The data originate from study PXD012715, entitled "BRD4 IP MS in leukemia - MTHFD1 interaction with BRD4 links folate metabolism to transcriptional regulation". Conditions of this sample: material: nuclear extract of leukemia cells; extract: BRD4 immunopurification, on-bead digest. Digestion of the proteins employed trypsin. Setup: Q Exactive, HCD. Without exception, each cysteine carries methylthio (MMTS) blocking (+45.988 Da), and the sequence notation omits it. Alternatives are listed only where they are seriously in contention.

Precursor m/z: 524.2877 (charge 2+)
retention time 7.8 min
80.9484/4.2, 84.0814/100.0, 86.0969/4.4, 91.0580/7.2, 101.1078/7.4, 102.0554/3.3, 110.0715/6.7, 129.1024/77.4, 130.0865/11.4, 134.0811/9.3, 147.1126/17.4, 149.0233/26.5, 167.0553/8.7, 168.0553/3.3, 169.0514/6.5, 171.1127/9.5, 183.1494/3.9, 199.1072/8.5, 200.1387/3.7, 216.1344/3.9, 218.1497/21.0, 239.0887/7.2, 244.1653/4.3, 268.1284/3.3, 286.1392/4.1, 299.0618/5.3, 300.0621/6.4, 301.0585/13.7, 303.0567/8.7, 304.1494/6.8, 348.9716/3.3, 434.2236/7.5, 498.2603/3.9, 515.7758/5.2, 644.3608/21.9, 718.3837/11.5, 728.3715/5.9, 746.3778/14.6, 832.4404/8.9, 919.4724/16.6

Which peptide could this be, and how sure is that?
1. KSSTPLSEAK (prob. 0.99)

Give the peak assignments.
147.1126 -> y(1) | 218.1497 -> y(2) | 434.2236 -> y(4) | 644.3608 -> y(6) | 832.4404 -> y(8) | 919.4724 -> y(9) | 216.1344 -> b(2) | 129.1024 -> y(1)-H2O | 130.0865 -> y(1)-NH3 | 200.1387 -> y(2)-H2O | 199.1072 -> b(2)-NH3 | 286.1392 -> b(3)-NH3 | 101.1078 -> a(1) | 515.7758 -> p-NH3++ | 84.0814 -> K-NH3 immonium | 86.0969 -> L/I immonium | 102.0554 -> E immonium

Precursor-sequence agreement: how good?
theoretical_mz=524.2877; error=+0.1 ppm.

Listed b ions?
b2.